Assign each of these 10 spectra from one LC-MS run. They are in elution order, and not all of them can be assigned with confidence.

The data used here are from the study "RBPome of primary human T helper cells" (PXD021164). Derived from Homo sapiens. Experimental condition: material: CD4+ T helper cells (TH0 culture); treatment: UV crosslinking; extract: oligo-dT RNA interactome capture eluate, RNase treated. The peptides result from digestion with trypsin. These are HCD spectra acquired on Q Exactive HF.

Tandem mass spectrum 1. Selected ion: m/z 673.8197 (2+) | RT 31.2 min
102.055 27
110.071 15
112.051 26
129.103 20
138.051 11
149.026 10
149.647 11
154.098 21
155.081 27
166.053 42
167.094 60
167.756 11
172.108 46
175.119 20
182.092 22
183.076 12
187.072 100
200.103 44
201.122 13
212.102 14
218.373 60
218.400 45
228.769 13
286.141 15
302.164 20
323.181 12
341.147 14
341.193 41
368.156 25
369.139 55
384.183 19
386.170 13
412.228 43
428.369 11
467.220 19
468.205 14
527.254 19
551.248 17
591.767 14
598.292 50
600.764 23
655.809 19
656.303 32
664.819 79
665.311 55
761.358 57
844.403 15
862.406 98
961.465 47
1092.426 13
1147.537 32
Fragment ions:
mz,ion
341.19,y2
412.23,y3
527.25,y4
598.29,y5
761.36,y6
862.41,y7
961.47,y8
1147.54,y10
200.10,b2
386.17,b4
600.76,b11(2+)
129.10,y1-H2O
323.18,y2-H2O
844.40,y7-H2O
182.09,b2-H2O
183.08,b2-NH3
368.16,b4-H2O
369.14,b4-NH3
467.22,b5-H2O
468.21,b5-NH3
591.77,b11-H2O(2+)
172.11,a2
664.82,prec-H2O(2+)
665.31,prec-NH3(2+)
187.07,int(GE)
201.12,int(VT)
286.14,int(GEV)
102.06,imm E
110.07,imm H
Match: QAGEVTYADAH[Carbamidomethyl]K, probable, 90%

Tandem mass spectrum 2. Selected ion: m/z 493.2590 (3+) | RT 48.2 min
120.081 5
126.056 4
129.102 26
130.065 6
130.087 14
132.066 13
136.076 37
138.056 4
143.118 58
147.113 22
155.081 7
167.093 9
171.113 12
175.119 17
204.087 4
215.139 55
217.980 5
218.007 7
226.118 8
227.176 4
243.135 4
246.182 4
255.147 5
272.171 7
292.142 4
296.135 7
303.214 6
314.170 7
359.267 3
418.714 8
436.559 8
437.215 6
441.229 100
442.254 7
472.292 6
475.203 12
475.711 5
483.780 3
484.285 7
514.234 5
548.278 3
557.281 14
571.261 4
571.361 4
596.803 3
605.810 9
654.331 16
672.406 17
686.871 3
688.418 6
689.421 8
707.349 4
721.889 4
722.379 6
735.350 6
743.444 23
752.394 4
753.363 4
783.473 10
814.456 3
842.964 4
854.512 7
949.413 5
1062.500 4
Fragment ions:
mz,ion
147.11,y1
246.18,y2
359.27,y3
557.28,y9(2+)
605.81,y10(2+)
654.33,y11(2+)
436.56,y11(3+)
171.11,b2
129.10,y1-H2O
130.09,y1-NH3
548.28,y9-H2O(2+)
596.80,y10-H2O(2+)
143.12,a2
Match: GLPPH[Carbamidomethyl]TTDQDLVK, uncertain, 40% or GLPPHTTDQD[Carbamidomethyl]LVK, outside chance, 20% or GLPPHTTD[Carbamidomethyl]QDLVK, outside chance, 15%
These differ only in where the modification sits.

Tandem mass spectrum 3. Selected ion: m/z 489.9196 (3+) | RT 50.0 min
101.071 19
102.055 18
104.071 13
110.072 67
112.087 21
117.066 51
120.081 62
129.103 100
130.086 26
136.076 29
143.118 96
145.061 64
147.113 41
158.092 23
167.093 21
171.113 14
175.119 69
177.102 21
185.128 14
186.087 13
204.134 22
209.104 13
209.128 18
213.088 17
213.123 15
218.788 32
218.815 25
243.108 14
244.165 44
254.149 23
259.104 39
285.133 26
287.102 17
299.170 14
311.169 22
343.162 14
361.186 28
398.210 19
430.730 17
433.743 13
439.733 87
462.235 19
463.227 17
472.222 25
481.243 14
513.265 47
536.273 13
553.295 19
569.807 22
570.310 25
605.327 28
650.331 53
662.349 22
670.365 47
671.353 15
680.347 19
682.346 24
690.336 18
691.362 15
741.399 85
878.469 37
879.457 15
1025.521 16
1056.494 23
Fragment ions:
mz,ion
175.12,y1
670.37,y5
741.40,y6
878.47,y7
439.73,y7(2+)
1025.52,y8
513.27,y8(2+)
569.81,y9(2+)
605.33,y10(2+)
662.35,y11(2+)
145.06,b2
259.10,b3
158.09,y1-NH3
430.73,y7-H2O(2+)
682.35,y12-NH3(2+)
117.07,a2
185.13,int(AL)
186.09,int(NA)
209.10,int(HA)
243.11,int(GNA)
285.13,int(FH)
299.17,int(NAL)
110.07,imm H
112.09,imm R-NH3
120.08,imm F
570.31,y9(2+) isotope
Match: SGNALFHASTLH[Carbamidomethyl]R, favoured, 70%

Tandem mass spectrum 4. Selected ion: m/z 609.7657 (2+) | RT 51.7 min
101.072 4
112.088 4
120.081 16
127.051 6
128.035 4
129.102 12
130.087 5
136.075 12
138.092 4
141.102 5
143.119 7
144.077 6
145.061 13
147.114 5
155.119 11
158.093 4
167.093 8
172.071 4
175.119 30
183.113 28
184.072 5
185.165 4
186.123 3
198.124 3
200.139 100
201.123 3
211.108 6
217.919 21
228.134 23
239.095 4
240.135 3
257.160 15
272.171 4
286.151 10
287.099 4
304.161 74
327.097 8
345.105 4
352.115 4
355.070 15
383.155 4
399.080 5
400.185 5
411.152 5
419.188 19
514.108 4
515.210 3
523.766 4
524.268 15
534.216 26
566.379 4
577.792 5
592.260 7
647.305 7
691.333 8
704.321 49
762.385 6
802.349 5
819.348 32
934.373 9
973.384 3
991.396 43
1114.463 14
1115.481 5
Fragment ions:
mz,ion
175.12,y1
304.16,y2
419.19,y3
534.22,y4
647.31,y5
704.32,y6
819.35,y7
991.40,y8
228.13,b2
400.19,b3
515.21,b4
158.09,y1-NH3
286.15,y2-H2O
973.38,y8-H2O
211.11,b2-NH3
383.16,b3-NH3
200.14,a2
345.11,int(D[Carbamidomethyl]DG)
112.09,imm R-NH3
Match: NLD[Carbamidomethyl]DGIDDER, favoured, 75%

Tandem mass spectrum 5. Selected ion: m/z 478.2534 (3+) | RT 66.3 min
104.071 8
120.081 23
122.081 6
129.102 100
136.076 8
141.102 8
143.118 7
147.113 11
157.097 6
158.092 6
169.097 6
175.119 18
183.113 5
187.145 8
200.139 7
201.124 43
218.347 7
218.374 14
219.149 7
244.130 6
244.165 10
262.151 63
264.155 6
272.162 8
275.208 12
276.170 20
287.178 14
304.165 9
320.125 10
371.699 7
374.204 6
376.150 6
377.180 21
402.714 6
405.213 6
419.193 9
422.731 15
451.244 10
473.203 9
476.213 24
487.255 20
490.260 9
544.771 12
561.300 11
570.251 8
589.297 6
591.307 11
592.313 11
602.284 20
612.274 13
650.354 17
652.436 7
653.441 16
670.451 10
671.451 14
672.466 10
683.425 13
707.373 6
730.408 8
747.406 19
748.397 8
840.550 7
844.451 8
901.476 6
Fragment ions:
mz,ion
147.11,y1
275.21,y2
650.35,y5
747.41,y6
374.20,y6(2+)
844.45,y7
422.73,y7(2+)
157.10,b1
304.17,b2
419.19,b3
476.21,b4
589.30,b5
129.10,a1
276.17,a2
561.30,a5
320.13,int(FDG)
376.15,int(PYD)
473.20,int(PPYD)
570.25,int(PPPYD)
120.08,imm F
136.08,imm Y
Match: [Carbamidomethyl]-VFDGIPPPYDKK, probable, 90%

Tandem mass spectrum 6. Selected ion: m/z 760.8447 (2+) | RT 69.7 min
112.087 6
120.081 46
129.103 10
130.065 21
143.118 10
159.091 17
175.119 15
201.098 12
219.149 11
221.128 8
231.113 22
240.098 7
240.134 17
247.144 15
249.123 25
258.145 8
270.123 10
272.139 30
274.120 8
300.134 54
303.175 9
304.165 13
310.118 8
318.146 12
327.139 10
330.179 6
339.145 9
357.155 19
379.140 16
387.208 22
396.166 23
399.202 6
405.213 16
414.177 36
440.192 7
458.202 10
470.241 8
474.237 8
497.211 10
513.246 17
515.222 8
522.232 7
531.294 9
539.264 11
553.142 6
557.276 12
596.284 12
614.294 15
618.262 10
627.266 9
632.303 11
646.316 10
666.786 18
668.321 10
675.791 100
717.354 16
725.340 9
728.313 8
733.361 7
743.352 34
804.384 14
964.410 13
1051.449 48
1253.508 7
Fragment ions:
mz,ion
175.12,y1
303.18,y2
531.29,y4
646.32,y5
717.35,y6
804.38,y7
964.41,y8
1051.45,y9
627.27,y10(2+)
675.79,y11(2+)
470.24,b4
557.28,b5
618.26,y10-H2O(2+)
666.79,y11-H2O(2+)
539.26,b5-H2O
143.12,a2
112.09,imm R-NH3
159.09,imm W
Match: GLPW[Oxidation]SC[Carbamidomethyl]SADEVQR, favoured, 75%

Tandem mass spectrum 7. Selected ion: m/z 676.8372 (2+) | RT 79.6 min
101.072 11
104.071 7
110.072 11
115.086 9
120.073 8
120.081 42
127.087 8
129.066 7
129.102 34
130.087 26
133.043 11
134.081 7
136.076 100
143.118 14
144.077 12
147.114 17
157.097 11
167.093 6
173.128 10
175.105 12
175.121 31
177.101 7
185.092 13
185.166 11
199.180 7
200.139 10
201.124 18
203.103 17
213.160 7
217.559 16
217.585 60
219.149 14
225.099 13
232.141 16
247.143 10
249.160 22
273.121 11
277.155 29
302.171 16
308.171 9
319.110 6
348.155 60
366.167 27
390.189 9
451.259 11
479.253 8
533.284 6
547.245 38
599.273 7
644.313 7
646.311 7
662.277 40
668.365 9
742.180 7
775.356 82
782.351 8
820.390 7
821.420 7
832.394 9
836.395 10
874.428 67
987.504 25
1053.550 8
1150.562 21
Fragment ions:
mz,ion
175.12,y1
547.25,y4
662.28,y5
775.36,y6
874.43,y7
987.50,y8
1150.56,y9
203.10,b2
366.17,b3
479.25,b4
273.12,y2-NH3
185.09,b2-H2O
348.16,b3-H2O
175.11,a2
451.26,a4
185.17,int(LV-CO)
213.16,int(LV)
249.16,int(YL-CO)
277.16,int(YL)
136.08,imm Y
Match: TTYLVLDE[Carbamidomethyl]ADR, uncertain, 55% or TTYLVLDEAD[Carbamidomethyl]R, outside chance, 15%
These differ only in where the modification sits.

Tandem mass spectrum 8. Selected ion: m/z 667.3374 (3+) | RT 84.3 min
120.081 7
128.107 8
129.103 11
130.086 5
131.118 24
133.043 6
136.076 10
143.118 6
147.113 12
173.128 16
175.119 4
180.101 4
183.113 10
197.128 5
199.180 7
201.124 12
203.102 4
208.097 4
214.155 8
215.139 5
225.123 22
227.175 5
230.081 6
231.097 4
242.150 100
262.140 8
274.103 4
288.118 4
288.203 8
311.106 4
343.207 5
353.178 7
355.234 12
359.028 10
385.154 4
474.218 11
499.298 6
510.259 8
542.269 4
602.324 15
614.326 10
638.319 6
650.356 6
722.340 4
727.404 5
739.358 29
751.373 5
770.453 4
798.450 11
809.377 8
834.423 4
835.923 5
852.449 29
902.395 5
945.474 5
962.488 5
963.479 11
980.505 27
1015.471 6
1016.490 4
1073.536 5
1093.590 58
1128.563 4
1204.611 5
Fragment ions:
mz,ion
147.11,y1
262.14,y2
474.22,y4
902.40,y7
1015.47,y8
1128.56,y9
614.33,y10(2+)
835.92,y14(2+)
201.12,b2
129.10,y1-H2O
130.09,y1-NH3
183.11,b2-H2O
173.13,a2
136.08,imm Y
Match: VTEGLTD[Carbamidomethyl]VILYHQPDDK, favoured, 65% or VTE[Carbamidomethyl]GLTDVILYHQPDDK, outside chance, 5%
These differ only in where the modification sits.

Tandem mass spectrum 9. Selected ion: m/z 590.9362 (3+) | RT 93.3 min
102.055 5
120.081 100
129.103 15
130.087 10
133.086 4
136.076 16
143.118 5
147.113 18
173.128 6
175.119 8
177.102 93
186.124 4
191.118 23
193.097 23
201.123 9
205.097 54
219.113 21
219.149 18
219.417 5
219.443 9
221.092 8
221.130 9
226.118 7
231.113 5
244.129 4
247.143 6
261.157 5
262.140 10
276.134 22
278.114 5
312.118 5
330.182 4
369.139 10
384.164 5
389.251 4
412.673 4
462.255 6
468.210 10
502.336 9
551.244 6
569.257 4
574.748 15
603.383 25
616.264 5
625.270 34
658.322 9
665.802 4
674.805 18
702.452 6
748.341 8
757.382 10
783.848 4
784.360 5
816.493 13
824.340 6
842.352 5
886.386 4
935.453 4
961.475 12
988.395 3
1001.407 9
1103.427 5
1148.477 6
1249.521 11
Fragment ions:
mz,ion
147.11,y1
262.14,y2
462.26,y4
886.39,y7
1001.41,y8
1148.48,y9
574.75,y9(2+)
1249.52,y10
625.27,y10(2+)
674.81,y11(2+)
748.34,y12(2+)
783.85,y13(2+)
205.10,b2
276.13,b3
129.10,y1-H2O
130.09,y1-NH3
244.13,y2-H2O
616.26,y10-H2O(2+)
665.80,y11-H2O(2+)
177.10,a2
173.13,int(VT-CO)
191.12,int(FA-CO)
201.12,int(VT)
219.11,int(FA)
219.15,int(FV-CO)
247.14,int(FV)
120.08,imm F
Match: GFAFVTFDDH[Carbamidomethyl]DTVDK, uncertain, 45% or GFAFVTFDDHD[Carbamidomethyl]TVDK, outside chance, 20% or GFAFVTFDD[Carbamidomethyl]HDTVDK, outside chance, 10%
These differ only in where the modification sits.

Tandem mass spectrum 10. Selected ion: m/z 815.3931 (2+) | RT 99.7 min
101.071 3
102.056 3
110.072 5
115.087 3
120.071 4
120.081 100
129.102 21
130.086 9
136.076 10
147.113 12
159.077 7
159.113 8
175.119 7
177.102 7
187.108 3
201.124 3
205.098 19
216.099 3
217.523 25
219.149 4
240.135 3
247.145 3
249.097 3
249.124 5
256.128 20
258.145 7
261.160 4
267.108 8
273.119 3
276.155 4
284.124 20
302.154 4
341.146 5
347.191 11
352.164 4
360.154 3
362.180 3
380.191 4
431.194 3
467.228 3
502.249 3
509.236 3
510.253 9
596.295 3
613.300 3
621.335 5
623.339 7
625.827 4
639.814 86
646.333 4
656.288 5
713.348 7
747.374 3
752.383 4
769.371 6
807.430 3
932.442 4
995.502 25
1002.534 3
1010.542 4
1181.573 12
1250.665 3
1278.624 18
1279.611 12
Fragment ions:
mz,ion
147.11,y1
276.16,y2
347.19,y3
510.25,y4
623.34,y5
752.38,y6
995.50,y9
1181.57,y10
1278.62,y11
639.81,y11(2+)
713.35,y12(2+)
205.10,b2
352.16,b3
129.10,y1-H2O
130.09,y1-NH3
258.15,y2-H2O
177.10,a2
159.11,int(SV-CO)
187.11,int(SV)
256.13,int(PE[Carbamidomethyl]-CO)
284.12,int(PE[Carbamidomethyl])
341.15,int(PE[Carbamidomethyl]G)
431.19,int(FPE[Carbamidomethyl])
656.29,int(PE[Carbamidomethyl]GSVE)
102.06,imm E
120.08,imm F
136.08,imm Y
Match: FGFPE[Carbamidomethyl]GSVELYAEK, favoured, 75%